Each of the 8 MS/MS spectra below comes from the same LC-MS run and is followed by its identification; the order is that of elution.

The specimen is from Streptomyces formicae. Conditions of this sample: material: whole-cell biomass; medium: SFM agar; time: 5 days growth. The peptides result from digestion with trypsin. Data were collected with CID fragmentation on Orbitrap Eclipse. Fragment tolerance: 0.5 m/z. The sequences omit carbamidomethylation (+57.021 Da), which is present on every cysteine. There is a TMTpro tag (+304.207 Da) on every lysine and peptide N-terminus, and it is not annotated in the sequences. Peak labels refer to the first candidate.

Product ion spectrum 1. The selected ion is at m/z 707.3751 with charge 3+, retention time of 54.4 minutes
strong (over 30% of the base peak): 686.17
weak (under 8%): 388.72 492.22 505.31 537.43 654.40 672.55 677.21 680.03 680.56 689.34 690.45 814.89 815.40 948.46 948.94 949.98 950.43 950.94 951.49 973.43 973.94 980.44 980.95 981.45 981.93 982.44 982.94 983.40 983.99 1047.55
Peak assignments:
537.43,y10^2+
677.21,b4
814.89,b14^2+
1047.55,b8
Candidate: TAAEVAAEAGARPEGM[Oxidation]IR
Estimated confidence: very likely
Close rivals: none
Precursor error: +0.9 ppm
Explained intensity: 7%

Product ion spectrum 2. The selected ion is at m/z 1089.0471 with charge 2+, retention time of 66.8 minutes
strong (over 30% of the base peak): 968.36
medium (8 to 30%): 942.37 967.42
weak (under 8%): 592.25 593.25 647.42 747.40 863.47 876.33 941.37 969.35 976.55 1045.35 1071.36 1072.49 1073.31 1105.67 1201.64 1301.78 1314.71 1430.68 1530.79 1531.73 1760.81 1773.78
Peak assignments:
592.25,y11-H2O^2+
647.42,b3
747.40,y7
863.47,b5
976.55,b6
1072.49,y10
1073.31,y10 iso1
1105.67,b7
1201.64,y11
1301.78,b9
1430.68,b10
1530.79,y14
1531.73,y14 iso1
1760.81,b14
Candidate: VQDSELEPVEGSADELR
Estimated confidence: near certain
Close rivals: none
Precursor error: -1.1 ppm
Explained intensity: 23%

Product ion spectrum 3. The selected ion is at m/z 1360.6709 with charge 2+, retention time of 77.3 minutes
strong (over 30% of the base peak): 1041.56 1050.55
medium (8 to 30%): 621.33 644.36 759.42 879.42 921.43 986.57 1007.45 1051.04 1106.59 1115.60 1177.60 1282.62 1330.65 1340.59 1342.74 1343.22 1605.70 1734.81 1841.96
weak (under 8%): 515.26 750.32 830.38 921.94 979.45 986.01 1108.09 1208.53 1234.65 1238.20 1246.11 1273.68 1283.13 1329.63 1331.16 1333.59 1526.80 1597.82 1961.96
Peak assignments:
515.26,y5
621.33,b4
644.36,y6
750.32,b5
759.42,y7
879.42,b6
921.43,y18^2+
979.45,a8
986.01,y19^2+
986.57,y9
1007.45,b8
1041.56,y20-H2O^2+
1050.55,y20^2+
1106.59,b9
1108.09,y21^2+
1115.60,y10
1177.60,b10
1234.65,b11
1238.20,b22^2+
1273.68,b23^2+
1526.80,y14-NH3
1597.82,y15-NH3
1605.70,b14
1734.81,b15
1841.96,y18
1961.96,b17
Candidate: GSGDEEGAVAGELEEARDEVVAAR
Estimated confidence: near certain
Close rivals: none
Precursor error: +1.9 ppm
Explained intensity: 75%

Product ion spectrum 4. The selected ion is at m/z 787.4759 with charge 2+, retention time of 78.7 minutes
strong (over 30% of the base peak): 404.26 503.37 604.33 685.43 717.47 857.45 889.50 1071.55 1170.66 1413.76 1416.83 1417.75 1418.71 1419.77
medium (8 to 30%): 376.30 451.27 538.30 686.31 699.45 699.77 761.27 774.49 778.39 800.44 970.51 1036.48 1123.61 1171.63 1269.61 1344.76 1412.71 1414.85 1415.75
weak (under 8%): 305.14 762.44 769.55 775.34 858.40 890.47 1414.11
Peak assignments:
376.30,a1
404.26,b1
451.27,y1
503.37,b2
538.30,y2
604.33,b3
685.43,y3
686.31,y3 iso1
699.45,b4-H2O
717.47,b4
774.49,b5
775.34,b5 iso1
778.39,prec-H2O^2+
800.44,y4
857.45,y5
858.40,y5 iso1
889.50,b6
890.47,b6 iso1
970.51,y6
1036.48,b7
1071.55,y7
1123.61,b8
1170.66,y8
1171.63,y8 iso1
Candidate: VVTIGDFSK
Estimated confidence: near certain
Close rivals: none
Precursor error: +0.0 ppm
Explained intensity: 69%

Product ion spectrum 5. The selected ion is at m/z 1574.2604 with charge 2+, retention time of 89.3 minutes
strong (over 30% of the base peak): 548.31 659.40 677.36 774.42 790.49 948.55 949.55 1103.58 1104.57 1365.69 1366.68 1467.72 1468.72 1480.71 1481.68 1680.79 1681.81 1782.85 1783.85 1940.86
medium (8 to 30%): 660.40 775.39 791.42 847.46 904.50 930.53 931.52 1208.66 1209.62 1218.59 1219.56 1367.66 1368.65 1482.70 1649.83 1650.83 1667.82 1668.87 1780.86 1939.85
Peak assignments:
548.31,b2
659.40,y6
677.36,b3
774.42,y7
775.39,y7 iso1
790.49,b4
791.42,b4 iso1
847.46,b5
930.53,b6-H2O
948.55,b6
949.55,b6 iso1
1103.58,y10
1104.57,y10 iso1
1208.66,b8
1209.62,b8 iso1
1218.59,y11
1219.56,y11 iso1
1365.69,y12
1366.68,y12 iso1
1368.65,b9
1467.72,b10
1468.72,b10 iso1
1480.71,y13
1481.68,y13 iso1
1649.83,b12-H2O
1650.83,b12-NH3
1667.82,b12
1668.87,b12 iso1
1680.79,y15
1681.81,y15 iso1
1782.85,b13
1783.85,b13 iso1
1939.85,y17
Candidate: QDEIGTPYCVTVDFDTLDDNAVTVR
Estimated confidence: near certain
Close rivals: none
Precursor error: +0.8 ppm
Explained intensity: 91%

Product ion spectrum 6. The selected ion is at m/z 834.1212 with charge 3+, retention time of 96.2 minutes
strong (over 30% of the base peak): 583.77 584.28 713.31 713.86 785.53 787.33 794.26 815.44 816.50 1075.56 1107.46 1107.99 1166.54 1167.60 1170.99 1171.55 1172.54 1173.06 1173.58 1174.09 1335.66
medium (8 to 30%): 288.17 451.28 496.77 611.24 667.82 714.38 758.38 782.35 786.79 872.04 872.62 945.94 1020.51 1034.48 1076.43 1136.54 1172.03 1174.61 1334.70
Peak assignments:
451.28,y1
611.24,y2
713.86,b11^2+
758.38,y3
787.33,b12^2+
815.44,y4
872.04,b14^2+
945.94,b15^2+
1034.48,y16^2+
1075.56,y6
1076.43,y6 iso1
Candidate: EGRPPAEVLGDFLGFCK
Estimated confidence: very likely
Close rivals: none
Precursor error: -0.9 ppm
Explained intensity: 23%

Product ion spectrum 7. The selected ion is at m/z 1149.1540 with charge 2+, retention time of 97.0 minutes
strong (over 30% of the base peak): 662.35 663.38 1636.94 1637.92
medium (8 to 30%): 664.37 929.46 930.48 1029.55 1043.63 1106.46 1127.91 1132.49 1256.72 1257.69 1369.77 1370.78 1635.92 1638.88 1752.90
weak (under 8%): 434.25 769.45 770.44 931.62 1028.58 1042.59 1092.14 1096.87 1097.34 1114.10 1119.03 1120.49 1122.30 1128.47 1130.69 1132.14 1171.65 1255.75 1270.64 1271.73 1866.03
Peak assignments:
434.25,b1
662.35,b3
769.45,y7
929.46,b6
1028.58,y10
1042.59,b7
1255.75,y13
1370.78,b11
1635.92,y17
Candidate: ELDPAVLGAVTSAPVILDGR
Estimated confidence: very likely
Close rivals: none
Precursor error: -1.2 ppm
Explained intensity: 22%

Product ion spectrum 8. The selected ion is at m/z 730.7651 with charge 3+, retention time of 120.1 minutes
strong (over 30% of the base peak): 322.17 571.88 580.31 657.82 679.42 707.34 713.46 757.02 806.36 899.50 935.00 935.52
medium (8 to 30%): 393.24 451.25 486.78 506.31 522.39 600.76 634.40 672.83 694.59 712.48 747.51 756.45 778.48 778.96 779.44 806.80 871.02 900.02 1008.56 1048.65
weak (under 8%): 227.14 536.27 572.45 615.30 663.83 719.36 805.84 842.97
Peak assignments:
322.17,y2
393.24,y3
486.78,b7^2+
506.31,y4
522.39,b8^2+
571.88,b9^2+
634.40,y5
663.83,b11-H2O^2+
672.83,b11^2+
713.46,b12-H2O^2+
747.51,y6
778.96,b13^2+
842.97,b14^2+
899.50,b15^2+
935.00,b16^2+
1008.56,b17^2+
1048.65,y9
Candidate: AVVVAVEAVDSVLQLAFR
Estimated confidence: very likely
Close rivals: none
Precursor error: -0.4 ppm
Explained intensity: 47%